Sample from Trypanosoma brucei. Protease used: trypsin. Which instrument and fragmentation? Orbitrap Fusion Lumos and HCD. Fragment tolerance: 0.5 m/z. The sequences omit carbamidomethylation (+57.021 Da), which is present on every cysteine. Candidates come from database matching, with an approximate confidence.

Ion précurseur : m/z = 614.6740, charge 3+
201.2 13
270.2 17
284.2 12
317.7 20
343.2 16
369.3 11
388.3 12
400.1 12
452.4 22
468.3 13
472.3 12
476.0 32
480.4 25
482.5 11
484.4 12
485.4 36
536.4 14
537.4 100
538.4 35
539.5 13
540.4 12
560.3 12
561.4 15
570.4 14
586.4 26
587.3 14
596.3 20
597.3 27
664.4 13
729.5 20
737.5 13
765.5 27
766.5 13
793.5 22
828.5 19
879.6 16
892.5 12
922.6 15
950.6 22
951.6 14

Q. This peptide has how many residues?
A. Number of residues: 16.

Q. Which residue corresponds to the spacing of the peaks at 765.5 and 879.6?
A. Observed difference: 114.1. Matching residue: asparagine (N). Residue mass: 114.0.

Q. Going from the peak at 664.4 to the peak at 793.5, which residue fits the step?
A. With a residue mass of 129.0, glutamate (E) matches the gap of 129.1.

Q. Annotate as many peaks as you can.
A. b(2) 270.2, a(4) 452.4, b(9) 2+ 476.0, b(4) 480.4, y(8) 2+ 482.5, y(4) 536.4, b(5) 537.4, b(5) iso1 538.4, y(5) 664.4, a(7) 737.5, b(7) 765.5, b(7) iso1 766.5, y(6) 793.5, b(8) 879.6, y(7) 892.5, b(9) 950.6, b(9) iso1 951.6

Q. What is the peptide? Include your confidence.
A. RLPIGPMNAVEKEM[Oxidation]LK [0.99]

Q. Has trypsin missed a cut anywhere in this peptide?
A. n = 2; after R1 and K12.